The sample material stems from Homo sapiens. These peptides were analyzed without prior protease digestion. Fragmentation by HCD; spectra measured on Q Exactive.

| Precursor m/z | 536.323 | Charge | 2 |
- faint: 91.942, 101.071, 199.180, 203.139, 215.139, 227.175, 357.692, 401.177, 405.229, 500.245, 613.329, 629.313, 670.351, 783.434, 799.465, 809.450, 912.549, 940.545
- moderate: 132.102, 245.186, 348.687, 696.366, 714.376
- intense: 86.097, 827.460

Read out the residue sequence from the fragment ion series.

The neutral mass of the precursor (m/z 536.323, 2+) is 1070.631 Da.

b series, reading in from the N-terminus, initial value a proton (1.007):
b? 401.177: +400.170 = residues not identified by this step
b? 500.245: +99.068 = V
b? 613.329: +113.084 = L/I
b? 714.376: +101.047 = T
b? 827.460: +113.084 = L/I
b? 940.545: +113.085 = L/I
The last b ion falls 113.08 short of MH+ minus water, which corresponds to L/I

So far the sequence reads [400.170]VLTLLL, with masses in place of the unread parts. Mass does not tell L from I, so L stands for either.

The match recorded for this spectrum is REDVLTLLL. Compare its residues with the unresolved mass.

RED weighs 400.171, for the gap of 400.170.
The peptide's calculated mass is 1070.634 Da.

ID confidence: 99%
Ions assigned: 132.102 y1, 245.186 y2, 401.177 b3, 500.245 b4, 613.329 b5, 714.376 b6, 357.692 b6++, 827.460 b7, 940.545 b8, 227.175 y2-H2O, 696.366 b6-H2O, 348.687 b6-H2O++, 809.450 b7-H2O, 405.229 b7-H2O++, 799.465 a7, 912.549 a8, 215.139 internal-LT, 86.097 imm L/I